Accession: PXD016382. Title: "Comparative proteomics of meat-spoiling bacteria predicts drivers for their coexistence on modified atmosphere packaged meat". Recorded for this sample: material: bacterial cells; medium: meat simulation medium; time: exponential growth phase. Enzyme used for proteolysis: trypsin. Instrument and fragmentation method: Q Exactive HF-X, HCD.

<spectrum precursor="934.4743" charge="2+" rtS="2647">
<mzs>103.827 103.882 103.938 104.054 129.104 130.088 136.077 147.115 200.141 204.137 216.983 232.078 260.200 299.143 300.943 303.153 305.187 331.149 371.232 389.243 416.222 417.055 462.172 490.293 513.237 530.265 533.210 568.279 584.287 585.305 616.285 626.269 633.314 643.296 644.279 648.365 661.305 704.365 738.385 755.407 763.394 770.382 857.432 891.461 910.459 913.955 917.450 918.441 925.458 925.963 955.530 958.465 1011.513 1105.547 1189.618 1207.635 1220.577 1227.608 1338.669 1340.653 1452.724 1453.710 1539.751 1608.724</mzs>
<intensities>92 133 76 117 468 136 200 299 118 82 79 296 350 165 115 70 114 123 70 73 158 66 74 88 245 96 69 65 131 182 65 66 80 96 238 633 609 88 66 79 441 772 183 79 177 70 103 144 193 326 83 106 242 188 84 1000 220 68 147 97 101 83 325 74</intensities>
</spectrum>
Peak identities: 147.115 -> y1 +K; 260.200 -> y2 +L; 389.243 -> y3 +E; 490.293 -> y4 +T; 648.365 -> y6 +GT; 763.394 -> y7 +N(deam); 910.459 -> y8 +F; 1011.513 -> y9 +T; 1207.635 -> y11 +PV; 1338.669 -> y12 +M; 1452.724 -> y13 +N; 200.141 -> b2 +KA; 416.222 -> b4 +SE; 530.265 -> b5 +N; 661.305 -> b6 +M; 857.432 -> b8 +PV; 958.465 -> b9 +T; 1105.547 -> b10 +F; 1220.577 -> b11 +N(deam); 1608.724 -> b15; 129.104 -> y1-H2O; 130.088 -> y1-NH3; 371.232 -> y3-H2O; 1189.618 -> y11-H2O; 513.237 -> b5-NH3; 643.296 -> b6-H2O; 644.279 -> b6-NH3; 633.314 -> a6; 925.458 -> precursor-H2O^2+; 925.963 -> precursor-NH3^2+; 462.172 -> internal SENM; 104.054 -> imm. M
Putative peptide: KASENMPVTFN(deam)GTTELK 99%
PTMs: deamidation on N11 | Molecular formula: C80H130N20O29S | Precursor error: +16.4 ppm | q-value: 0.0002 | Measured neutral mass: 1866.934 Da